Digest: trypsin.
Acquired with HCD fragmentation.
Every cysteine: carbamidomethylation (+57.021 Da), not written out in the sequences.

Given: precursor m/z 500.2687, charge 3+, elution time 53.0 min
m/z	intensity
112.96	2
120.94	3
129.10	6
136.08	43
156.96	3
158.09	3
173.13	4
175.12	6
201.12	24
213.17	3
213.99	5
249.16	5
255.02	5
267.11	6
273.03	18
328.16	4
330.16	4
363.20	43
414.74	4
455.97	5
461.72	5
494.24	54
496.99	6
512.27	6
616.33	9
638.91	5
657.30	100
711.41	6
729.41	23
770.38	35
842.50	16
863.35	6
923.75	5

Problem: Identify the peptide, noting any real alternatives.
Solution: AKSLESLIYMSTR [98%]

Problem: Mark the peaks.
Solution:
* 657.30 = y5+
* 494.24 = y4+
* 136.08 = Imm-Y
* 363.20 = y3+
* 770.38 = y6+
* 201.12 = int. SL
* 729.41 = b7+
* 842.50 = b8+
* 616.33 = b6+
* 512.27 = b5-NH3+
* 175.12 = y1+
* 330.16 = int. SLE
* 173.13 = int. SL-CO
* 158.09 = y1-NH3+

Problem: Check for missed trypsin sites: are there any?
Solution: No cut occurred after K2, so the count is 1.